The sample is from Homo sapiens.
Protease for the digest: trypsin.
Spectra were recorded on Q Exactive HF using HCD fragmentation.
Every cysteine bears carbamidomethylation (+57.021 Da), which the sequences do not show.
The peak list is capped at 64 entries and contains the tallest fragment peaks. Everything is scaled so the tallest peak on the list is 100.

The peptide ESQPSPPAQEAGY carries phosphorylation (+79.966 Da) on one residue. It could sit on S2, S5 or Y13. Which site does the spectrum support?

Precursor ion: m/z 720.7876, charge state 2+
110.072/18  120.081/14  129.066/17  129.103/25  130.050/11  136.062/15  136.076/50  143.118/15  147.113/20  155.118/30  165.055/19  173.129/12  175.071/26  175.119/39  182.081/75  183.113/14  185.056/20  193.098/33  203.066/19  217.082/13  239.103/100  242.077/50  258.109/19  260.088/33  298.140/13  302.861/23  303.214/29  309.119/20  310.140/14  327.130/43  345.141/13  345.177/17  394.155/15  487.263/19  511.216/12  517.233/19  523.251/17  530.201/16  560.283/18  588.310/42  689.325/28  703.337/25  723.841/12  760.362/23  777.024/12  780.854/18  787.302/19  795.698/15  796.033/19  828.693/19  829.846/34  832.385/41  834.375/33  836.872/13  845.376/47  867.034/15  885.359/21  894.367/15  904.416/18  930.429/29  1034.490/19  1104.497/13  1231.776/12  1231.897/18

With the modification on S5 there is a fit to b2 at 217.082 and b3 at 345.141; with it on S2 there is not. Placement on S5 fits y1 at 182.081, y2 at 239.103 and y8 at 832.385; placement on Y13 does not. S5 is the modified position, so the peptide reads ESQPS(+79.97)PPAQEAGY.

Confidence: almost certain
Annotation: 182.081 [y1 +Y], 239.103 [y2 +G], 310.140 [y3 +A], 832.385 [y8], 217.082 [b2 +ES], 345.141 [b3 +Q], 327.130 [b3-H2O], 511.216 [b5-H3PO4], 904.416 [b9-H3PO4], 1104.497 [b11-H3PO4], 258.109 [int EAG], 523.251 [int PPAQE], 530.201 [int PS(+79.97)PPA], 136.076 [immonium Y]